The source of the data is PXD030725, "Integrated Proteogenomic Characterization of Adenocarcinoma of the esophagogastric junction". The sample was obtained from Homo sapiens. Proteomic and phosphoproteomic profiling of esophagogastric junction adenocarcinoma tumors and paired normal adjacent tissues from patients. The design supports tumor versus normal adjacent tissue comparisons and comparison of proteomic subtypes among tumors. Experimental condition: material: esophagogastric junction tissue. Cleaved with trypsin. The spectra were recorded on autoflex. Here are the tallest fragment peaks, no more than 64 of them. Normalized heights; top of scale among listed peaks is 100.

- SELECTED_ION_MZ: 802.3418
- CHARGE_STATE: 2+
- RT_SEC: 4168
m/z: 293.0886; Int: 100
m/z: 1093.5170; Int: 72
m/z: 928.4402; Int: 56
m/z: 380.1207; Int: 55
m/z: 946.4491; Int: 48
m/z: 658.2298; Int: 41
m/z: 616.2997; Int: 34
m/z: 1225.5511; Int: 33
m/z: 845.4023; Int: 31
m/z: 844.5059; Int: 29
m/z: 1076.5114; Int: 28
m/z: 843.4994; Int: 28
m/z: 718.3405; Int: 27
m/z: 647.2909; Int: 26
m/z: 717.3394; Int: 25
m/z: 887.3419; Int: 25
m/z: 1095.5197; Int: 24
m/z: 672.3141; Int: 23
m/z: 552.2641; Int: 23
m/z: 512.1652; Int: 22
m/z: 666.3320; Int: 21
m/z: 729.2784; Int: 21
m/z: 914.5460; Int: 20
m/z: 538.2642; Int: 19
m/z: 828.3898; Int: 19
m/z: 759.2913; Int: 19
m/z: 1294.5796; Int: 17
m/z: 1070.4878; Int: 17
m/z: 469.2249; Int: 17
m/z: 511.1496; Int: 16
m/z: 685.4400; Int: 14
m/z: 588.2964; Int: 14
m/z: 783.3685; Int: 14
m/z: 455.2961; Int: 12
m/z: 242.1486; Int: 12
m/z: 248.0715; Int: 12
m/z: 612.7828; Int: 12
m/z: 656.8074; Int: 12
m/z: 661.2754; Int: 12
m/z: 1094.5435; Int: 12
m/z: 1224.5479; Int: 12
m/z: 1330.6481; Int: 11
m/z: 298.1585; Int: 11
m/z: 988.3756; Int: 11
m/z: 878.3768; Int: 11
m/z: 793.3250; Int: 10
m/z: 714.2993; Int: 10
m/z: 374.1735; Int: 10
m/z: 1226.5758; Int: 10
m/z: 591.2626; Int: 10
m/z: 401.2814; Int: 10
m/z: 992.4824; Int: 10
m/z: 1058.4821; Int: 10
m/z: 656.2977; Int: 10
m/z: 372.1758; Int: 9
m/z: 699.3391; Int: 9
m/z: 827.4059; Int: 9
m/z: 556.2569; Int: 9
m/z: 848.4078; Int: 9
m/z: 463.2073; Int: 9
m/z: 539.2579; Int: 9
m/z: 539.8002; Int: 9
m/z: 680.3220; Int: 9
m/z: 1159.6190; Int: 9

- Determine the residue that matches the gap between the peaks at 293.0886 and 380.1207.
  They sit 87.0321 apart, and that matches serine (S) (residue mass 87.0320).

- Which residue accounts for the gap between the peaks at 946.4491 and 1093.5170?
  The distance between the peaks is 147.0679, which fits the residue mass of phenylalanine (F), 147.0684.

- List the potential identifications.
  FPEELTQTFMSC(cam)N (prob. 0.99)

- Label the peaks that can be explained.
  293.0886,y2
380.1207,y3
658.2298,y5
759.2913,y6
887.3419,y7
988.3756,y8
374.1735,b3
616.2997,b5
717.3394,b6
845.4023,b7
946.4491,b8
1093.5170,b9
1224.5479,b10
699.3391,b6-18
827.4059,b7-18
828.3898,b7-17
928.4402,b8-18
1076.5114,b9-17
1294.5796,b11-17
793.3250,precursor-18^2
248.0715,SC(cam) internal
372.1758,EEL internal
469.2249,PEEL internal

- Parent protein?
  Elongation factor 1-gamma (EEF1G, P26641), residues 328 to 340.

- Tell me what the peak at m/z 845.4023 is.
  The peak at m/z 845.4023 is the ion b7, which here means the first 7 residues (FPEELTQ), charge 1+.

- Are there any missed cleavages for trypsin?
  Zero.

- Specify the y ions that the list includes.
  y2, y3, y5, y6, y7 and y8.